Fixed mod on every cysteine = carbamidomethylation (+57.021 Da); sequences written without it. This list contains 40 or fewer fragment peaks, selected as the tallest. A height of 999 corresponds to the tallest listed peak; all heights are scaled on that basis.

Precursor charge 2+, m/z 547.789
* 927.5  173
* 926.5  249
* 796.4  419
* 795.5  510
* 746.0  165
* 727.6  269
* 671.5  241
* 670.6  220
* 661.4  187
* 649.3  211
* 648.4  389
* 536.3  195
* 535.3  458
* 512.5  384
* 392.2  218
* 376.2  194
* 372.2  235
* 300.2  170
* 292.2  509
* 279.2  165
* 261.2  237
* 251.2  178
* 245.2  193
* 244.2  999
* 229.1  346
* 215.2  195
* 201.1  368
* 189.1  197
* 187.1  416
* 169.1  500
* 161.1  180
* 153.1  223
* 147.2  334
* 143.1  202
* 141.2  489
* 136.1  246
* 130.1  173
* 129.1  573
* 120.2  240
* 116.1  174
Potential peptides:
#1 APMFIYKPQ (firm, 99%)
PTMs: none
Chemical formula: C53H79N11O12S
Theoretical neutral mass: 1093.5630 Da
Intensity explained: 53%
Bond coverage: 8 of 8
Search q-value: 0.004
Protein match: Myotilin (MYOT, Q9UBF9)
Position in protein: 348-356
Organism: Homo sapiens
Observed mass: 1093.563 Da
Peptide ends: one end was not made by the enzyme
Ion assignments:
147.2 y1
244.2 y2
372.2 y3
535.3 y4
648.4 y5
795.5 y6
926.5 y7
512.5 y8++
169.1 b2
300.2 b3
129.1 y1-H2O
141.2 a2
120.2 immonium F
136.1 immonium Y
536.3 y4 isotope
649.3 y5 isotope
927.5 y7 isotope

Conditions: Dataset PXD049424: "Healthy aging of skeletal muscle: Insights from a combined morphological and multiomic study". Taxon: Homo sapiens. Recorded for this sample: material: skeletal muscle biopsy; clinical group: healthy (no neuromuscular disorder); extract: whole tissue protein lysate, tryptic digest. The peptides result from digestion with trypsin. Fragmentation by HCD; spectra measured on Orbitrap Fusion Lumos. Low-resolution MS/MS; allow 0.5 m/z on fragment masses.